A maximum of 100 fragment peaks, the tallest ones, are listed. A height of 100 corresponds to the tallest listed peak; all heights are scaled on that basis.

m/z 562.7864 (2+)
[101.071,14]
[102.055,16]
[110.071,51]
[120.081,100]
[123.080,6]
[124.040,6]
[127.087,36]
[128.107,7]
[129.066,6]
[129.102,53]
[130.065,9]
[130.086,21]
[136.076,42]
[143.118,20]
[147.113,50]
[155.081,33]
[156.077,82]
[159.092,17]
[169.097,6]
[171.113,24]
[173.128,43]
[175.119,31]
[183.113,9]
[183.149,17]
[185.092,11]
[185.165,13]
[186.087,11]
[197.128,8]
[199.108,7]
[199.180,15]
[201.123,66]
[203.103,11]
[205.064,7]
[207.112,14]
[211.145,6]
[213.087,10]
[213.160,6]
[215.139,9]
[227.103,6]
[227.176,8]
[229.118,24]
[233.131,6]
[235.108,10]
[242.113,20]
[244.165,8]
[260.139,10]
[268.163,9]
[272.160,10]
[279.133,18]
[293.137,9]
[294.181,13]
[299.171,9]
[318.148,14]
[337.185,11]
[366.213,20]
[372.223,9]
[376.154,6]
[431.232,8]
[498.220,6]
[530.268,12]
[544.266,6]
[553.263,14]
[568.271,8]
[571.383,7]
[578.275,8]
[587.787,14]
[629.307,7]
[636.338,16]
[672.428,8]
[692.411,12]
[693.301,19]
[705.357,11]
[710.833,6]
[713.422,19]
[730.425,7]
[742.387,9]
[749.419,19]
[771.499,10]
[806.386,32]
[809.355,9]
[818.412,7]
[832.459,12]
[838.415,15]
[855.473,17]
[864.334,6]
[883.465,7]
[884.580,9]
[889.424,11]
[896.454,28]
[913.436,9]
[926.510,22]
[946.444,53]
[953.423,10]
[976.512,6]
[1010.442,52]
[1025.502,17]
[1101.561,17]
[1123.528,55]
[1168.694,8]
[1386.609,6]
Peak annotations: 120.081 = imm(F), 201.123 = a2, 129.102 = y1-18, 147.113 = y1, 896.454 = y7, 229.118 = b2, 130.086 = y1-17, 749.419 = y6, 1025.502 = y8, 636.338 = y5, 102.055 = imm(E), 294.181 = y2, 832.459 = y7-64, 376.154 = b3
Best candidate: VEM(ox)IDNLFK (prob. 99%)
Mass error: -0.1 ppm
Cleavages seen: 6 of 8
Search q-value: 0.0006
Observed mass: 1123.558 Da
Order not shown by the fragments: D5-L7

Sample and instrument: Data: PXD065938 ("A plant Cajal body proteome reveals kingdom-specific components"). Sample organism: Nicotiana benthamiana. Experimental condition: material: leaf nuclear fractions and isolated Cajal bodies; extract: fluorescence-activated sorted nuclei and particles, crosslink reversed; method: label-free, Orbitrap Exploris 480, top20 HCD; pooled peak list. Enzyme used for proteolysis: trypsin. Processing: isotope clusters collapsed and converted to charge 1; other peaks left as measured.